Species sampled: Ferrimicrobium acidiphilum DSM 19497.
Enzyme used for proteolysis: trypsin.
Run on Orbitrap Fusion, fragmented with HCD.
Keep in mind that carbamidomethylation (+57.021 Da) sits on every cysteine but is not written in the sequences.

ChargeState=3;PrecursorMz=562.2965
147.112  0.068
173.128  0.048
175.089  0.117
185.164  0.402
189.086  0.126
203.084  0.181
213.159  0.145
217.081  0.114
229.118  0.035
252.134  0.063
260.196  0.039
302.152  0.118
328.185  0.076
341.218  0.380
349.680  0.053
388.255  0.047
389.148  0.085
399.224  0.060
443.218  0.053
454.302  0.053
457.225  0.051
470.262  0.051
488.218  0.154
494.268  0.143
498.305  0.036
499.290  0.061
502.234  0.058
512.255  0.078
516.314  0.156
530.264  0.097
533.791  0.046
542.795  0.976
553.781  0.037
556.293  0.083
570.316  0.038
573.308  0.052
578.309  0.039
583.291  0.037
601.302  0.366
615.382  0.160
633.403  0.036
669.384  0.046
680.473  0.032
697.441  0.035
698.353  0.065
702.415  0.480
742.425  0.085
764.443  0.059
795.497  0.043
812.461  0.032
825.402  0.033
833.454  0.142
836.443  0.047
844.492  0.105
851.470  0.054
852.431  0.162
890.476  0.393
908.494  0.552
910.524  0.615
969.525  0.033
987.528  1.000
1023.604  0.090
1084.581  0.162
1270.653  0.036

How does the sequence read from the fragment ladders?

Neutral mass 1683.868 Da (precursor m/z 562.2965, 3+).

y series, read from the C-terminus, beginning at water plus a proton (19.018):
y1 147.112: +128.094 = K
y2 260.196: +113.084 = L/I
y3 388.255: +128.059 = Q
y4 516.314: +128.059 = Q
y5 615.382: +99.068 = V
y6 702.415: +87.033 = S
y7 833.454: +131.039 = M
y8 890.476: +57.022 = G
y9 987.528: +97.052 = P
y10 1084.581: +97.053 = P
y? 1270.653: +186.072 = tentatively W, or A + D, or E + G, order unknown
What remains between the final y ion and the whole peptide (MH+)? 414.22 = an unread stretch

The b series is read from the N-terminus and starts from a proton (1.007):
b2 203.084: +202.077 = tentatively A + M, or D + S, or T + T, order unknown
b3 302.152: +99.068 = V
b5 530.264: +228.112 = tentatively D + L/I, or E + V, or M + P, order unknown
b6 601.302: +71.038 = A
b7 698.353: +97.051 = P
b9 852.431: +154.078 = tentatively G + P, order unknown

b 302.152 plus y 1270.653 differs from the neutral mass plus two protons by 113.08 = L/I
b 530.264 plus y 1270.653 differs from the neutral mass plus two protons by 115.03 = D

That gives [202.077 Da]VLDAPPGMSVQQLK; these steps do not settle the rest. Each L may be isoleucine.

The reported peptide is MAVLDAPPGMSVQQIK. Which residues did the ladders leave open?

- MA: calculated 202.078, observed 202.077
Its calculated mass is 1683.869 Da, and the precursor gives 1683.868.

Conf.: secure, 99%
Peak assignments: y1+ (147.11), y2+ (260.20), y3+ (388.26), y4+ (516.31), y5+ (615.38), y6+ (702.42), y7+ (833.45), y8+ (890.48), y9+ (987.53), y9++ (494.27), y10+ (1084.58), y10++ (542.80), y11++ (578.31), y12+ (1270.65), b2+ (203.08), b3+ (302.15), b5+ (530.26), b6+ (601.30), b7+ (698.35), b9+ (852.43), y4-H2O+ (498.31), y4-NH3+ (499.29), y9-H2O+ (969.53), y10-H2O++ (533.79), b5-H2O+ (512.26), b6-H2O+ (583.29), a2+ (175.09), a6+ (573.31), prec-H2O+++ (556.29), internal LD (229.12), internal PPG (252.13), internal AVLD (399.22)
Likely co-fragmented peptide: VIDDLILPPK [z=2] - b2+ (213.16), b3+ (328.19), y3+ (341.22), y4+ (454.30), b6+ (669.38), y6+ (680.47), y7+ (795.50), y8+ (910.52), y9+ (1023.60)